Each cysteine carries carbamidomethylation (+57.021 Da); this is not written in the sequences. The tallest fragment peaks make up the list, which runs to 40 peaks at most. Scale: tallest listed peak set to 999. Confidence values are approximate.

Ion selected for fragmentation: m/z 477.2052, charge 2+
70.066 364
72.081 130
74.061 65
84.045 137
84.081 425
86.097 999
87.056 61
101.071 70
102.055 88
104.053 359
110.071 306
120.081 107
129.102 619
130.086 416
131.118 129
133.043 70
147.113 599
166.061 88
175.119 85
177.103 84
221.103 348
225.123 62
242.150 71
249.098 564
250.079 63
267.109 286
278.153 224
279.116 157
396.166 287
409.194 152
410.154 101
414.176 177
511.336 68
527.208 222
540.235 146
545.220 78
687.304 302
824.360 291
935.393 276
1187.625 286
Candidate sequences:
- EHFMMMK, almost certain, 99%
Modifications: none
Molecular formula: C41H64N10O10S3
Calculated mass: 952.3969 Da
Error: -1.1 ppm
Bonds covered: 6 of 6
Protein: Adenosylhomocysteinase (NEMVEDRAFT_v1g234207, A7RME1)
Residues: 288-294
Organism: Nematostella vectensis
Peak labels: y1-H2O (129.102) | y1 (147.113) | b2-H2O (249.098) | immonium K-NH3 (84.081) | y1-NH3 (130.086) | immonium M (104.053) | immonium H (110.071) | y5 (687.304) | y6 (824.360) | b3-H2O (396.166) | b2 (267.109) | y2 (278.153) | b4-H2O (527.208) | b3 (414.176) | int(FM) (279.116) | y3 (409.194) | y4 (540.235) | immonium E-H2O (84.045) | immonium F (120.081) | int(FMM) (410.154) | a1 (102.055) | b4 (545.220)

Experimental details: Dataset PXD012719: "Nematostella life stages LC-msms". The biological material was derived from Nematostella vectensis. For digestion, trypsin was used. What were the spectra measured on? Q Exactive. These are deconvoluted peaks, so an ion of higher charge, the precursor included, can appear at its 1+ m/z.